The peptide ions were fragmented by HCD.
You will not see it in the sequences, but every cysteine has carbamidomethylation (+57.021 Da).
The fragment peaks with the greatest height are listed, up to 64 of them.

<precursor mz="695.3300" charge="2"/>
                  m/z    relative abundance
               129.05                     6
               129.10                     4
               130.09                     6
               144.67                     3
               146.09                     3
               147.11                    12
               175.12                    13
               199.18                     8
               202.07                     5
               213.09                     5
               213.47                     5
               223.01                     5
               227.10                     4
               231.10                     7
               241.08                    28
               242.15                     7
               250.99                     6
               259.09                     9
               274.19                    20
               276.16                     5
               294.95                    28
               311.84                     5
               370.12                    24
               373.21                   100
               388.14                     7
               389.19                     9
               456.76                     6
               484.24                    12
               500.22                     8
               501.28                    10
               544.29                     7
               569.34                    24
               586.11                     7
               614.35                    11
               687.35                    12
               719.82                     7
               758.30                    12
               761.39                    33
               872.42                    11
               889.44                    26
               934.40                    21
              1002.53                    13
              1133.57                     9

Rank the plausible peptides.
EEELQM(ox)IQPEK
P(correct): 0.90
Other contenders: none close

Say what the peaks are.
129.10 is y1-H2O, 130.09 is y1-NH3, 147.11 is y1, 227.10 is internal PE, 231.10 is a2, 241.08 is b2-H2O, 242.15 is internal LQ, 259.09 is b2, 276.16 is y2, 370.12 is b3-H2O, 373.21 is y3, 388.14 is b3, 389.19 is internal LQM(ox), 484.24 is y4-NH3, 614.35 is y5, 758.30 is b6-H2O, 761.39 is y6, 872.42 is y7-NH3, 889.44 is y7, 1002.53 is y8

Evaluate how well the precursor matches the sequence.
The m/z calculates to 695.3319, so the error is -2.8 ppm.

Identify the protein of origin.
Signal-regulatory protein gamma (SIRPG, Q9P1W8), residues 29 to 39.

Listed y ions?
y1, y2, y3, y5, y6, y7 and y8.

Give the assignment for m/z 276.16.
For m/z 276.16, the assignment is y2: the last 2 residues (EK), charge 1+.